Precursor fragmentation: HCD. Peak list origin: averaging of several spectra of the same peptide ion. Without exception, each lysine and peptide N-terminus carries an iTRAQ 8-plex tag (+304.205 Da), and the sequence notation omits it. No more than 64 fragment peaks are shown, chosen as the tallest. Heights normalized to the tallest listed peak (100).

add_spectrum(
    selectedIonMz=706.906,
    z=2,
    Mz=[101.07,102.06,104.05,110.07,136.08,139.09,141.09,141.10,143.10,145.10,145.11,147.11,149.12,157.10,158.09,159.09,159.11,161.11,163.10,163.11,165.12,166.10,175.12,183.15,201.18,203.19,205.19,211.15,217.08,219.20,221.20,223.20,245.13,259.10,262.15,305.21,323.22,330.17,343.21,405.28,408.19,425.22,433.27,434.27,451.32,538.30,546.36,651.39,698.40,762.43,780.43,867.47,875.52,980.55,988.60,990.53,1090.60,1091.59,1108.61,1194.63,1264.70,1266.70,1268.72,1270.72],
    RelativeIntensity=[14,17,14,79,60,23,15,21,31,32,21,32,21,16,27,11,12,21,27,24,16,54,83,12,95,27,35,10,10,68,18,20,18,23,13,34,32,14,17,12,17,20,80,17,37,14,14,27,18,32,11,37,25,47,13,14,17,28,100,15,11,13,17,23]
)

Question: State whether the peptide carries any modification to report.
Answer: None to report.

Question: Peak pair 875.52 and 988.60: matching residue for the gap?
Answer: Delta = 113.08; match: leucine or isoleucine (L/I) (residue mass 113.08).

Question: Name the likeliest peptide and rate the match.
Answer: QLSELIYSR (very high)

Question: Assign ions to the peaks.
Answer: immonium Q at 101.07 | immonium E at 102.06 | immonium Y at 136.08 | y1-NH3+ at 158.09 | y1+ at 175.12 | y2-NH3+ at 245.13 | y2+ at 262.15 | intact tag at 305.21 | internal LSE at 330.17 | a1+ at 405.28 | y3-NH3+ at 408.19 | y3+ at 425.22 | b1+ at 433.27 | y4+ at 538.30 | b2+ at 546.36 | y5+ at 651.39 | prec-NH3++ at 698.40 | b4+ at 762.43 | y6+ at 780.43 | y7+ at 867.47 | b5+ at 875.52 | y8+ at 980.55 | b6+ at 988.60